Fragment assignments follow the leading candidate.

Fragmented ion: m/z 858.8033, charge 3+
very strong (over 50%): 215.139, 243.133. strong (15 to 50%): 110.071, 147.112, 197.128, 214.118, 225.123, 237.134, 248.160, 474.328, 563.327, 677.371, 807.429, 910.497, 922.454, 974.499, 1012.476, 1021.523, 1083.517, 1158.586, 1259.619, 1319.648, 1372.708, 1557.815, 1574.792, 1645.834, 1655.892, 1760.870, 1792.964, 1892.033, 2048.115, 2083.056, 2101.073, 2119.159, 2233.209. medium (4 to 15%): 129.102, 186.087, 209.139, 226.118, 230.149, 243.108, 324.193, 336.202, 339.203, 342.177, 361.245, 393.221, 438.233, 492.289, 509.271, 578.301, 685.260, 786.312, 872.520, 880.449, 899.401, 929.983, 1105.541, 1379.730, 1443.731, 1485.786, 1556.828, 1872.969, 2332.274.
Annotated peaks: 215.139 = a2, 243.133 = b2, 1158.586 = y10, 248.160 = y2, 110.071 = H immonium, 1792.964 = y16, 922.454 = y8, 2048.115 = y19, 1021.523 = y9, 2233.209 = y21, 1892.033 = y17, 2101.073 = b20, 237.134 = internal VH, 474.328 = y4, 1372.708 = y12, 214.118 = internal VN, 2119.159 = y20, 807.429 = y7, 1259.619 = y11, 1655.892 = y15, 147.112 = y1, 225.123 = b2-H2O, 2083.056 = b20-H2O, 129.102 = y1-H2O, 209.139 = internal VH-CO, 509.271 = b5-H2O, 324.193 = b3-H2O, 186.087 = internal NA, 1556.828 = y14, 1485.786 = y13, 361.245 = y3, 336.202 = internal VVH, 393.221 = internal GVVH, 230.149 = y2-H2O, 342.177 = internal VNAG, 2332.274 = y22, 243.108 = internal NAG, 438.233 = b4-H2O
Sequence: ELVNAGVVHVALLTHVDSMDLITK, probability 0.99
Chemical formula: C114H192N30O35S | Monoisotopic mass: 2573.3887 Da | Error: -0.2 ppm | Intensity explained: 71% | Cleavages seen: 19 of 23 | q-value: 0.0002 | Order not shown by the fragments: E1-L2, G6-V7, S18-D20

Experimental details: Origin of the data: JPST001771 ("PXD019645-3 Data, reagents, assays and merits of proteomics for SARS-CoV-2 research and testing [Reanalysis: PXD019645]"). Sample details: material: cells. The digest was prepared with trypsin. Measured on Orbitrap Fusion Lumos.